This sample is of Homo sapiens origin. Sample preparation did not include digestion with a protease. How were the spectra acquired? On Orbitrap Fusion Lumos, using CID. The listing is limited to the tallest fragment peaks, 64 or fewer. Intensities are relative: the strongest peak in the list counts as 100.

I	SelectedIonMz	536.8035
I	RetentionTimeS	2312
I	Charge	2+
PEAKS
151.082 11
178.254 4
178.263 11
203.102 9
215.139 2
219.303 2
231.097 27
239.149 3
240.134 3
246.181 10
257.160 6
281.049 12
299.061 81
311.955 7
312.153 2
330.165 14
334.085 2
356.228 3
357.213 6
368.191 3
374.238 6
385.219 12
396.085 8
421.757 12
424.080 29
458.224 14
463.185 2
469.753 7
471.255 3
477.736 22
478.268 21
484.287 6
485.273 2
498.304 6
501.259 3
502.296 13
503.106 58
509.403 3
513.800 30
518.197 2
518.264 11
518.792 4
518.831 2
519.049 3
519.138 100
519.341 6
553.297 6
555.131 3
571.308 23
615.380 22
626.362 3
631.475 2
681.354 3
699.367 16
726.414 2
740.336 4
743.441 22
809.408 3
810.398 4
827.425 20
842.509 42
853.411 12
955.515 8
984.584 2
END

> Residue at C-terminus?
Residue: valine (V).

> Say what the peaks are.
246.181 -> y2, 374.238 -> y3, 502.296 -> y4, 615.380 -> y5, 743.441 -> y6, 842.509 -> y7, 421.757 -> y7^2, 231.097 -> b2, 330.165 -> b3, 458.224 -> b4, 571.308 -> b5, 699.367 -> b6, 827.425 -> b7, 955.515 -> b8, 478.268 -> b8^2, 356.228 -> y3-H2O, 357.213 -> y3-NH3, 484.287 -> y4-H2O, 485.273 -> y4-NH3, 726.414 -> y6-NH3, 312.153 -> b3-H2O, 553.297 -> b5-H2O, 681.354 -> b6-H2O, 809.408 -> b7-H2O, 810.398 -> b7-NH3, 469.753 -> b8-NH3^2, 203.102 -> a2, 385.219 -> internal QQK, 498.304 -> internal LQQK

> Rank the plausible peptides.
TEVQLQQKV
Confidence: almost certain, 99%